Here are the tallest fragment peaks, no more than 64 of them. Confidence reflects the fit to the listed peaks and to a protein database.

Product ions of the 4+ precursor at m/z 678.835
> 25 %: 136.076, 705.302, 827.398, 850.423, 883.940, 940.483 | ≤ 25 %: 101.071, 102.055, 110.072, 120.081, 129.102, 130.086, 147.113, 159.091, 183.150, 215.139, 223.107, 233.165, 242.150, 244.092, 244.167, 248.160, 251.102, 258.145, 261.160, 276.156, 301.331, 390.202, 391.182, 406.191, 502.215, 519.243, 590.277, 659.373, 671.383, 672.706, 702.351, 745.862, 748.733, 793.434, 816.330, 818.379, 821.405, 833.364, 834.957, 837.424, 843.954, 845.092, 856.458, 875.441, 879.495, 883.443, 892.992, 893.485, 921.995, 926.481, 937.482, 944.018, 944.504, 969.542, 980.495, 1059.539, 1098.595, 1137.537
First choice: YSCDRTITVTRLEDLLQDAQDEK (near certain)
Monoisotopic mass: 2711.3072 Da | Intensity explained: 69% | Bonds covered: 14 of 22 | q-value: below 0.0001 | Measured neutral mass: 2711.311 Da | Order not shown by the fragments: C3-D4, R5-I7, T8-V9, T10-D14
Fragment assignments: b14^2+ 827.398 | Y immonium 136.076 | b15^2+ 883.940 | y6 705.302 | b16^2+ 940.483 | y22^3+ 850.423 | y21^3+ 821.405 | y7-17 816.330 | y7 833.364 | y1 147.113 | y1-18 129.102 | y5 590.277 | y2 276.156 | Q immonium 101.071 | a2 223.107 | y2-18 258.145 | y1-17 130.086 | y3 391.182 | y9 1059.539 | y16^2+ 937.482 | y4-17 502.215 | int QD 244.092 | y4 519.243 | y19^3+ 748.733 | E immonium 102.055 | b2 251.102 | y14^2+ 837.424 | int TI 215.139 | int LQ 242.150

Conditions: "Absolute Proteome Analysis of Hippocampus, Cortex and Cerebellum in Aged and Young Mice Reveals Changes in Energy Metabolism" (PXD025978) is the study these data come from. The material is from Mus musculus. Protein cleavage by trypsin. The measurements used Q Exactive HF as the mass spectrometer and HCD for fragmentation.